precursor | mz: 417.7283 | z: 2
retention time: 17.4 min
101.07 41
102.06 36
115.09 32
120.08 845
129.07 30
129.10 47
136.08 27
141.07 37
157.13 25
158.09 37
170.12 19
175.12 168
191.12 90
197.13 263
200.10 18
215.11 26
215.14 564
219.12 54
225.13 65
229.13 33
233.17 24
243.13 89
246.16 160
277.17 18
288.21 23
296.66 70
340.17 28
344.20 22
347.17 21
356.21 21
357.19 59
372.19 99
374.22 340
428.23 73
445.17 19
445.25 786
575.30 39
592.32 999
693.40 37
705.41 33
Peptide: ELFAQAR
Conf.: firm
Alternatives: none
Modifications: none | Formula: C37H59N11O11 | Monoisotopic mass: 833.4396 Da | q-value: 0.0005 | Protein: Glutamate-1-semialdehyde 2,1-aminomutase (hemL, A0A1M6L7K0) | Residues: 8-14 | Neutral mass: 833.442 Da | Residues whose order the peaks leave open: none
Labelled peaks:
  101.07 imm. Q
  102.06 a1
  120.08 imm. F
  158.09 y1-NH3
  175.12 y1
  191.12 int(FA-CO)
  200.10 int(AQ)
  215.14 a2
  219.12 int(FA)
  225.13 b2-H2O
  229.13 y2-NH3
  243.13 b2
  246.16 y2
  296.66 y5^2
  347.17 int(FAQ)
  356.21 y3-H2O
  357.19 y3-NH3
  372.19 b3-H2O
  374.22 y3
  428.23 y4-NH3
  445.25 y4
  575.30 y5-NH3
  592.32 y5
  705.41 y6

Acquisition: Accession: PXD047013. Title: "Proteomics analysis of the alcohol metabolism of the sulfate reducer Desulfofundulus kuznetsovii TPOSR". Organism: Desulfofundulus sp. TPOSR. The enzyme used for digestion was trypsin. How were the spectra acquired? On Orbitrap Exploris 480, using HCD.